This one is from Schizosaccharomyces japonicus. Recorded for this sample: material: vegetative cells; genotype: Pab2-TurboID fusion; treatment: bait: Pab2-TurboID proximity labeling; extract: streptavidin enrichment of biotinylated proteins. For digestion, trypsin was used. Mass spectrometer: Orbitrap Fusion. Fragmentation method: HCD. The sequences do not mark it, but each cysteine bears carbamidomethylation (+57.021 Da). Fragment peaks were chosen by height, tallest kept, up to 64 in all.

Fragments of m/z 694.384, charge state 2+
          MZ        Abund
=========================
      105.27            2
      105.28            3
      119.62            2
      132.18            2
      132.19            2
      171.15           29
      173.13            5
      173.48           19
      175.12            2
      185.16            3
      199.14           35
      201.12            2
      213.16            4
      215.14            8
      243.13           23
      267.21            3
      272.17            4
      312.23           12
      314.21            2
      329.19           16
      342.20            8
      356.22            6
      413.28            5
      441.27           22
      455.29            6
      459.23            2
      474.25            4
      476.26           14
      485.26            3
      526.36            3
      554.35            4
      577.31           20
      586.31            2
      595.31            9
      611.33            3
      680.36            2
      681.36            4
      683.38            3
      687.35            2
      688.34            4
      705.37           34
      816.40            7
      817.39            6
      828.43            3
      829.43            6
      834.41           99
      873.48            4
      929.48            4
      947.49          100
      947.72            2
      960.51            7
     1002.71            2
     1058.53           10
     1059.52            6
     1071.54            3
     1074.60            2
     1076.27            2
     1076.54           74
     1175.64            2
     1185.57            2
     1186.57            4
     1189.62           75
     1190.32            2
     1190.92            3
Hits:
  VVLEIEQTFGPR [almost certain, 99%]
Mods: none | Calculated mass: 1386.7507 Da | Intensity explained: 86% | Cleavages seen: 10 of 11 | Source protein: Serpine1 like protein (oga1, B6K6P6) | Location: 225-236 | Protein's organism: Schizosaccharomyces japonicus | Measured neutral mass: 1386.753 Da | Residues whose order the peaks leave open: none
Interpreted peaks: 171.15 [a2], 175.12 [y1], 185.16 [int(VL-CO)], 199.14 [b2], 213.16 [int(VL)], 215.14 [int(LE-CO)], 243.13 [int(LE)], 272.17 [y2], 312.23 [b3], 329.19 [y3], 342.20 [int(VLE)], 356.22 [int(LEI)], 413.28 [a4], 441.27 [b4], 455.29 [int(VLEI)], 459.23 [y4-NH3], 474.25 [y8²⁺], 476.26 [y4], 485.26 [int(LEIE)], 526.36 [a5], 554.35 [b5], 577.31 [y5], 586.31 [y10-H2O²⁺], 595.31 [y10²⁺], 687.35 [y6-H2O], 688.34 [y6-NH3], 705.37 [y6], 816.40 [y7-H2O], 817.39 [y7-NH3], 834.41 [y7], 929.48 [y8-H2O], 947.49 [y8], 1058.53 [y9-H2O], 1076.54 [y9], 1189.62 [y10]